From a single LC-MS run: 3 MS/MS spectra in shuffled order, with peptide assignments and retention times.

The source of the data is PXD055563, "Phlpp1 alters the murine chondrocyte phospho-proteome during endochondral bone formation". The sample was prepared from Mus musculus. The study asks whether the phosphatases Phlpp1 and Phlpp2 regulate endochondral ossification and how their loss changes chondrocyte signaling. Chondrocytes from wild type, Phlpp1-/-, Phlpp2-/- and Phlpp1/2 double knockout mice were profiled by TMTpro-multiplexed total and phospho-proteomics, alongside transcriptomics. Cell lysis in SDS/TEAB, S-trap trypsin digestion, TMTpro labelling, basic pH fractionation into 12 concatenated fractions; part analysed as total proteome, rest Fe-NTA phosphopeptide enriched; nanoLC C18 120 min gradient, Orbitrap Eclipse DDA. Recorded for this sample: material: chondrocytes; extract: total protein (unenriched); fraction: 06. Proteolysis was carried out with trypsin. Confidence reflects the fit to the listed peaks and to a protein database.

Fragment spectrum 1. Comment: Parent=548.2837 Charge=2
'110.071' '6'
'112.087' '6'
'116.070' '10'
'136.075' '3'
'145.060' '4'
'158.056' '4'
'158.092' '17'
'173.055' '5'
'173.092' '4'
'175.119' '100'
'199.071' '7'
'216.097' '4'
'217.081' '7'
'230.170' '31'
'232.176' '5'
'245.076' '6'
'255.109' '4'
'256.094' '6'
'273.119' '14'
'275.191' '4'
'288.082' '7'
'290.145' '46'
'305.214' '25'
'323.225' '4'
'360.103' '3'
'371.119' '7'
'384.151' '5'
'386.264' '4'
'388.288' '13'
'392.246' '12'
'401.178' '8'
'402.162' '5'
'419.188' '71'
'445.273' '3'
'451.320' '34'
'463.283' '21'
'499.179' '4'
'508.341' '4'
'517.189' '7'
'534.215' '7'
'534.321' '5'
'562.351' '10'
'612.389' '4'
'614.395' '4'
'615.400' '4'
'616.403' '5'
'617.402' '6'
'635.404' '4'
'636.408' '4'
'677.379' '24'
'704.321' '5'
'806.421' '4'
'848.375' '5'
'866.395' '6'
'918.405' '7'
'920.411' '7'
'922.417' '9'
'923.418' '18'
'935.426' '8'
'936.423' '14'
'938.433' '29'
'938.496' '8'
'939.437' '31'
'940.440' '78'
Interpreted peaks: y1 +R at 175.119; y2 +D at 290.145; y3 +E at 419.188; y4 +D at 534.215; y6 +AV at 704.321; b1 +[TMTpro]-S at 392.246; b2 +A at 463.283; b3 +V at 562.351; b4 +D at 677.379; b5 +E at 806.421; y1-NH3 at 158.092; y2-NH3 at 273.119; y3-H2O at 401.178; y3-NH3 at 402.162; y4-NH3 at 517.189; b2-H2O at 445.273; internal DE-CO at 217.081; internal DE at 245.076; internal DED at 360.103; Imm-R-NH3 at 112.087; whole tag at 305.214
Putative peptide: [TMTpro]-SAVDEDR [0.99]
Eluted at 25.1 min

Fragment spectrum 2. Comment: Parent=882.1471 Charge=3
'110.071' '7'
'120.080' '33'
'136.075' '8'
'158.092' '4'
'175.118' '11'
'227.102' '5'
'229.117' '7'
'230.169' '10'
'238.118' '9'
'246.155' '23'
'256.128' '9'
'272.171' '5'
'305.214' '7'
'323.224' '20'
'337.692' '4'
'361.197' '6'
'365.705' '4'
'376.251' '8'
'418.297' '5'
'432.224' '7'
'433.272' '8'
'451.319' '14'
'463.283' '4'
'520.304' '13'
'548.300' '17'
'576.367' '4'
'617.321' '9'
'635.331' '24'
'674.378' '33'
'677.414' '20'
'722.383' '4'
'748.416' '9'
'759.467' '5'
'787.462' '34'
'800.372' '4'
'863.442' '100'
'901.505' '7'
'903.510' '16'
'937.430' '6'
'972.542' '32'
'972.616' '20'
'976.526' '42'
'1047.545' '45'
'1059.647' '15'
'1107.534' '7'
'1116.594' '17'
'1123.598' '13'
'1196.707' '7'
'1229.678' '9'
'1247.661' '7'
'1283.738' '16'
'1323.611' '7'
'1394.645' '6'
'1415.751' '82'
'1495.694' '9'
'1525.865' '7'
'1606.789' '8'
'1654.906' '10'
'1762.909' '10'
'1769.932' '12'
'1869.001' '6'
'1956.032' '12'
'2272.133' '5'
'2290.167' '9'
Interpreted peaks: y1 +R at 175.118; y2 +A at 246.155; y6 at 722.383; y9 +PVE at 1047.545; y11 +SL at 1247.661; y13 +PA at 1415.751; b1 +[TMTpro]-A at 376.251; b2 +S at 463.283; b3 +G at 520.304; b5 +PG at 674.378; b6 +L at 787.462; b7 +N at 901.505; b8 +A at 972.542; b10 +SG at 1116.594; b11 +I at 1229.678; y1-NH3 at 158.092; a6 at 759.467; internal VE at 229.117; internal PAS-H2O at 238.118; internal PAS at 256.128; Imm-F at 120.080; whole tag at 305.214
Putative peptide: [TMTpro]-ASGPGLNASGIPASLPVEFTIDAR [0.99]
Eluted at 113.2 min

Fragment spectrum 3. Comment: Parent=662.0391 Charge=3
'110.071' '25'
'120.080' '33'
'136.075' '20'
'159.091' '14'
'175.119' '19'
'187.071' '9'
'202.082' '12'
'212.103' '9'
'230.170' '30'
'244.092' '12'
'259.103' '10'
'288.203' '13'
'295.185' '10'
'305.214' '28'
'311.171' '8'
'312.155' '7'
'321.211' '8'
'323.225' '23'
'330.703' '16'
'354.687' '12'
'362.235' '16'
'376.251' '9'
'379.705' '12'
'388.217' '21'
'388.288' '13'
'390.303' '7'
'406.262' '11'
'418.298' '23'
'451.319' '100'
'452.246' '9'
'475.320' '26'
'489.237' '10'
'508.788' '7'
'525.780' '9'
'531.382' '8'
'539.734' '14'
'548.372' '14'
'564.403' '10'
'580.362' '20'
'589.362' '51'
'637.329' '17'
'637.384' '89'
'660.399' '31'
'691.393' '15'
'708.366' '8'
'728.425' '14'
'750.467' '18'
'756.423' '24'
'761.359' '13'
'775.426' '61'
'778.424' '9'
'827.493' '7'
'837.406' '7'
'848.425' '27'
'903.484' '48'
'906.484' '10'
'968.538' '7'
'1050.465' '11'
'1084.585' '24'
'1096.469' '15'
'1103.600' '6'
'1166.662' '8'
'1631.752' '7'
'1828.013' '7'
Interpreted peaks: y1 +K[TMTpro] at 451.319; y2 +E at 580.362; y3 +G at 637.384; y4 +L at 750.467; y6 +SM at 968.538; b1 +[TMTpro]-G at 362.235; b2 +L at 475.320; b3 +N at 589.362; b4 +A at 660.399; b5 +D at 775.426; b6 +Q at 903.484; b8 +LS at 1103.600; whole tag at 305.214
Putative peptide: [TMTpro]-GLNADQLSMLGEK[TMTpro] [0.99]
Eluted at 93.8 min